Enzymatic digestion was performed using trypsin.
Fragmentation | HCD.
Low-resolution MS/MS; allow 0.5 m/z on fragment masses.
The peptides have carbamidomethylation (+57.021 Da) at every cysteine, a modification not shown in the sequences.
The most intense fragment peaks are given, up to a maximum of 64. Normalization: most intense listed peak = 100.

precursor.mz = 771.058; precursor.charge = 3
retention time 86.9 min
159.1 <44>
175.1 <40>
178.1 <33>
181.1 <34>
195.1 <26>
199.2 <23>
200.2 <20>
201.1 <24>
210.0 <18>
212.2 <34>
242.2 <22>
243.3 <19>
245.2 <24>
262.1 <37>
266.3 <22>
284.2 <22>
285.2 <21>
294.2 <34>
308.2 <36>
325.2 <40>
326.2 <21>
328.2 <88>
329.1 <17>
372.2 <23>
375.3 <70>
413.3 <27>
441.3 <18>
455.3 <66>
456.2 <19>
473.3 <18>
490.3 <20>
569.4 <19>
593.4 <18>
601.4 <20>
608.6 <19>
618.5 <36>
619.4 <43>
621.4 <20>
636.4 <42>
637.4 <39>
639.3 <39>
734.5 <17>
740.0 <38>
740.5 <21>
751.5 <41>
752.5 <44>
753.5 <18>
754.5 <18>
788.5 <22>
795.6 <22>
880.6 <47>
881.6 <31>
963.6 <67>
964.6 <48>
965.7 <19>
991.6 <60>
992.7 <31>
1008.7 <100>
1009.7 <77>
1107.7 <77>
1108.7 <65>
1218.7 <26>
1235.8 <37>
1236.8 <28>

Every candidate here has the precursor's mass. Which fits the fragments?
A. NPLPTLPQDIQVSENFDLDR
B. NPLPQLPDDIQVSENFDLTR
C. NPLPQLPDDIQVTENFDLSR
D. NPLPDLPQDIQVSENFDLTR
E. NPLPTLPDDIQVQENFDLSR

NPLPTLPDDIQVQENFDLSR, listed as E.

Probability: 99%
Matched peaks: 1008.7 (y8), 1107.7 (y9), 1009.7 (y8 isotope), 375.3 (y3), 963.6 (b9), 1108.7 (y9 isotope), 964.6 (b9 isotope), 880.6 (y7), 636.4 (b6), 751.5 (y6), 175.1 (y1), 325.2 (b3), 1235.8 (y10), 262.1 (y2), 618.5 (y10 2+), 212.2 (b2), 881.6 (y7 isotope), 1236.8 (y10 isotope), 195.1 (b2-NH3), 1218.7 (y10-NH3), 245.2 (y2-NH3), 490.3 (y4), 608.6 (a6), 473.3 (y4-NH3), 734.5 (y6-NH3)